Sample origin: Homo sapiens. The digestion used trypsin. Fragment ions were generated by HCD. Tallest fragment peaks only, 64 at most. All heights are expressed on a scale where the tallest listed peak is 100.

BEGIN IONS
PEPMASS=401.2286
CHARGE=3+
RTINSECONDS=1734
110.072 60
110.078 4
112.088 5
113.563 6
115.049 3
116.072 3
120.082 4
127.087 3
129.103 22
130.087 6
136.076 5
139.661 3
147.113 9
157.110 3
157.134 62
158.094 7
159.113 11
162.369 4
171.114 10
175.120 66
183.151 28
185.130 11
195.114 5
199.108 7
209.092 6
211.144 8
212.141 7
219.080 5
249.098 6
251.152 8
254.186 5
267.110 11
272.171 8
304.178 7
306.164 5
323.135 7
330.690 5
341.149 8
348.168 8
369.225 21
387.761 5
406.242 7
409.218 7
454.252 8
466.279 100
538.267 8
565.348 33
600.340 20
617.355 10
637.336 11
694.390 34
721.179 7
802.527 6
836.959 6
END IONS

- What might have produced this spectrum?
  VSAIHEVPPPR (confident, 99%)

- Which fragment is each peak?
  {"y1": 175.120, "y2": 272.171, "y3": 369.225, "y4": 466.279, "y5": 565.348, "y6": 694.390, "b6": 637.336, "y1-H2O": 157.110, "y1-NH3": 158.094, "a2": 159.113, "internal-AI-CO": 157.134, "internal-AI": 185.130, "internal-PP": 195.114, "internal-HE-H2O": 249.098, "internal-IH": 251.152, "internal-HE": 267.110, "internal-SAIH": 409.218, "immonium H": 110.072, "immonium R-NH3": 112.088}

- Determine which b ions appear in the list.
  b6.

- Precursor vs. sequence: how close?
  Calculated m/z 401.2278 implies an error of +2.0 ppm.

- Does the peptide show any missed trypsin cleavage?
  Count: 0.